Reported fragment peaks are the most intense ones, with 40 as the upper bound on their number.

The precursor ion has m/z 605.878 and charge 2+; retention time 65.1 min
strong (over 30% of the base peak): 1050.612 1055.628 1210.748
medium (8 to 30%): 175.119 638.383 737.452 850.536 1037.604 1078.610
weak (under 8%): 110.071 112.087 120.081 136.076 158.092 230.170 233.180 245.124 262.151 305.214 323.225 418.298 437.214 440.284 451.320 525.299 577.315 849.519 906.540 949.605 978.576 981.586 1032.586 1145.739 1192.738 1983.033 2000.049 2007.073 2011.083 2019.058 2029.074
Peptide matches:
1. [TMTpro]-GYLVIVSR, probability 99%
Molecular formula: C50[13C]7H96N12[15N]2O14
Monoisotopic mass: 1209.7406 Da
Cleavages seen: 7 of 7
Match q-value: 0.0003
Order not shown by the fragments: none
Fragment ions: 175.119 (y1), 262.151 (y2), 849.519 (y7), 525.299 (b2), 638.383 (b3), 737.452 (b4), 850.536 (b5), 949.605 (b6), 158.092 (y1-NH3), 245.124 (y2-NH3), 1210.748 (parent), 112.087 (immonium R-NH3), 136.076 (immonium Y), 305.214 (cleaved tag)

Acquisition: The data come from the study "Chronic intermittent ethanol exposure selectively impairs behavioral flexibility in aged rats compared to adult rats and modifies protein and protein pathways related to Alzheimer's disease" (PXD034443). The specimen is from Rattus norvegicus. Recorded for this sample: material: hippocampus; time: young adult (8 weeks old at start); tmt mix: ethanol gavage and water gavage rats; fraction: 15. Cleavage enzyme: trypsin. Data acquired on Q Exactive HF.